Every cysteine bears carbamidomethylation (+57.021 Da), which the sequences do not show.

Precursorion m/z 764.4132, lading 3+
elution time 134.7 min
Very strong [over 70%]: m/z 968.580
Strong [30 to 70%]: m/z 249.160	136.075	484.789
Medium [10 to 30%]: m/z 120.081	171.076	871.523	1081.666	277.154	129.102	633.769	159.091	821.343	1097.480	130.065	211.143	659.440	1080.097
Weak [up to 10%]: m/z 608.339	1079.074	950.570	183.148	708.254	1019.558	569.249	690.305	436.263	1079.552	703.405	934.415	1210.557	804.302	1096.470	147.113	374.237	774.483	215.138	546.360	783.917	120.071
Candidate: LYLSDNDFEILPPDIGKLTK
ID confidence: probable
Modifications: none
Formula: C106H167N23O33
Calculated monoisotopic mass: 2290.2097 Da
Explained intensity: 72%
Organism: Homo sapiens
Precursor neutral mass: 2290.218 Da
Stretches of unproven order: L1-Y2, L3-E9, G16-T19
Matched peaks: 968.58 -> y_9 | 249.16 -> a_2 | 136.08 -> immonium Y | 484.79 -> y_9++ | 120.08 -> immonium F | 871.52 -> y_8 | 1081.67 -> y_10 | 277.15 -> b_2 | 129.10 -> y_1-H2O | 1097.48 -> b_9 | 211.14 -> int. LP | 659.44 -> y_6 | 608.34 -> int. PPDIGK | 950.57 -> y_9-H2O | 183.15 -> int. LP-CO | 436.26 -> y_8++ | 1210.56 -> b_10 | 147.11 -> y_1 | 774.48 -> y_7 | 215.14 -> int. LT | 546.36 -> y_5

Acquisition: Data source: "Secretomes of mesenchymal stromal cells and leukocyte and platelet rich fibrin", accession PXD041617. Material from Homo sapiens was analysed. The peptides come from proteins digested with trypsin. Fragment spectra were generated by HCD and measured on LTQ Orbitrap Elite.